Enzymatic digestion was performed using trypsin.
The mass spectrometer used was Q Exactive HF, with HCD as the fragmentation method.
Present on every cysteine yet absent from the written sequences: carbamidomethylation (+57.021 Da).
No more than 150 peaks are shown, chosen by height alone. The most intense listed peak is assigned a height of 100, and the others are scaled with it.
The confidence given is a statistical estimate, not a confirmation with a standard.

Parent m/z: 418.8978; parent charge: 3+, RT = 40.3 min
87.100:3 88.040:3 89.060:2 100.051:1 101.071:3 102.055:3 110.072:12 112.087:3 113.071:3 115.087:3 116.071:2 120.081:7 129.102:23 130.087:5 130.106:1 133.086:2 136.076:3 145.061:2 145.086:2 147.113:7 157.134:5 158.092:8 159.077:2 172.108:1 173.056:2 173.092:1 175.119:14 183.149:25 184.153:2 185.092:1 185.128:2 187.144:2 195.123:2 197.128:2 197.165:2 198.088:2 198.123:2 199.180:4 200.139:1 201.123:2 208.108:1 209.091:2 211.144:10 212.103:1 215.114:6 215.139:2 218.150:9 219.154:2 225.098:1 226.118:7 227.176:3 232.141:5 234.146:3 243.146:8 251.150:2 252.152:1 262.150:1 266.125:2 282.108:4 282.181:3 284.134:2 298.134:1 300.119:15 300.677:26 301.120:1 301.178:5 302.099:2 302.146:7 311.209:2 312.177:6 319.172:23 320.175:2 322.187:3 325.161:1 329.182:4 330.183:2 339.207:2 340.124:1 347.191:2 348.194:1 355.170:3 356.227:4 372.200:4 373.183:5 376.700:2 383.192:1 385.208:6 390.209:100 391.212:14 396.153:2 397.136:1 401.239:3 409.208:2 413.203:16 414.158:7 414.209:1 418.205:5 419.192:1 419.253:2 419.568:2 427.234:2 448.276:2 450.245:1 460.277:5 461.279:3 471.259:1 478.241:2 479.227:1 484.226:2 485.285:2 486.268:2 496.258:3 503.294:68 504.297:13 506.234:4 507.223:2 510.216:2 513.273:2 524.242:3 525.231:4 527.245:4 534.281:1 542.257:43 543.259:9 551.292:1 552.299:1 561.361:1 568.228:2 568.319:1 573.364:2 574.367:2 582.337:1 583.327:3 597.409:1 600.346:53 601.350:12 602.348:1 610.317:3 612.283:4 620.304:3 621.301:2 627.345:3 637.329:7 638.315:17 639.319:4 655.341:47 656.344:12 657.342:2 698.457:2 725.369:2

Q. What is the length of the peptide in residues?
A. 12 amino acid residues.

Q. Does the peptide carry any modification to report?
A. No modifications to list.

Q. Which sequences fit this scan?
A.
1. KNPSDLPLASGR | 99%

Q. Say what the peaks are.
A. 88.040 imm(D) | 112.087 imm(R-NH3) | 113.071 b2-H2O++ | 145.061 internal-SG | 158.092 y1-NH3 | 159.077 internal-AS | 175.119 y1 | 183.149 internal-LP-CO | 184.153 internal-LP-CO iso1 | 185.092 internal-PS | 211.144 internal-LP | 212.103 internal-NP | 215.114 y2-NH3 | 226.118 b2-NH3 | 232.141 y2 | 243.146 b2 | 282.108 internal-PSD-H2O | 282.181 internal-PLA | 300.119 internal-PSD | 300.677 y6++ | 301.120 internal-PSD iso1 | 301.178 y6++ iso1 | 302.146 y3-NH3 | 319.172 y3 | 320.175 y3 iso1 | 322.187 b3-H2O | 329.182 internal-LASG | 330.183 internal-LASG iso1 | 372.200 y4-H2O | 373.183 y4-NH3 | 376.700 b7++ | 390.209 y4 | 391.212 y4 iso1 | 413.203 internal-PSDL | 414.209 internal-PSDL iso1 | 427.234 b4 | 485.285 y5-H2O | 486.268 y5-NH3 | 503.294 y5 | 504.297 y5 iso1 | 524.242 b5-H2O | 525.231 b5-NH3 | 542.257 b5 | 543.259 b5 iso1 | 582.337 y6-H2O | 600.346 y6 | 601.350 y6 iso1 | 602.348 y6 iso2 | 627.345 a6 | 637.329 b6-H2O | 638.315 b6-NH3 | 639.319 b6-NH3 iso1 | 655.341 b6 | 656.344 b6 iso1 | 657.342 b6 iso2
Probably co-isolated: ALHQTQLLEAK (3+), giving 147.113 y1 | 185.128 b2 | 218.150 y2 | 347.191 y3 | 450.245 b4 | 460.277 y4 | 551.292 b5 | 573.364 y5